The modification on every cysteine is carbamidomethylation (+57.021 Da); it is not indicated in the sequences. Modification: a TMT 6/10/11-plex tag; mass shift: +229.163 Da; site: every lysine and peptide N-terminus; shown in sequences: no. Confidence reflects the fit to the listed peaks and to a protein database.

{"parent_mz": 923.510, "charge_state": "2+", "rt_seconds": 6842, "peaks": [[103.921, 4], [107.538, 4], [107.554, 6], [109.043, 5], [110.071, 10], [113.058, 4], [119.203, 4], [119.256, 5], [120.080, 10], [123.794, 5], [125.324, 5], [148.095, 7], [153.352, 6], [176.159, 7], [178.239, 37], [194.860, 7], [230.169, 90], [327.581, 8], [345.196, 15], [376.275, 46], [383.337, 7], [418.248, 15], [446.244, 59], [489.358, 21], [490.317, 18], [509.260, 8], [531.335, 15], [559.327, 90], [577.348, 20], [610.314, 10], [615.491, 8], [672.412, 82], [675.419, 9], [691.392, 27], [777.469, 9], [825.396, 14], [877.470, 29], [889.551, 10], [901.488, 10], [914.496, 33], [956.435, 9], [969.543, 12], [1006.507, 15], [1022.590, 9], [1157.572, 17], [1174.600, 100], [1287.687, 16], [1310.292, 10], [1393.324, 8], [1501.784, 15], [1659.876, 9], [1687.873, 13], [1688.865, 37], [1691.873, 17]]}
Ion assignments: {"y8": 1174.600, "intact tag": 230.169, "b3": 559.327, "b4": 672.412, "b2": 446.244, "y1": 376.275, "parent-H2O++": 914.496, "y5": 877.470, "y4": 691.392, "y3": 577.348, "y2": 490.317, "y8-NH3": 1157.572, "y9": 1287.687, "a2": 418.248, "a3": 531.335, "y6": 1006.507, "b7": 969.543}
Call: SELLPAEWNSNK (almost certain)
PTMs: only the fixed ones | Calculated monoisotopic mass: 1845.0038 Da | Intensity explained: 64% | Cleavages seen: 9 of 11 | From protein: Proteasome inhibitor PI31 subunit (PSMF1, A0ABI7Z551) | Location: 121-132 | Organism: Felis catus | Precursor neutral mass: 1845.005 Da | Residues the ladder does not order: S1-E2, P5-A6

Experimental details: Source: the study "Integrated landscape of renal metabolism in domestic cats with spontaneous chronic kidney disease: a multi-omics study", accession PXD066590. In terms of species, the sample is from Felis catus. Sample details: material: kidney cortex. The protease here was trypsin. Instrument: Orbitrap Fusion Lumos.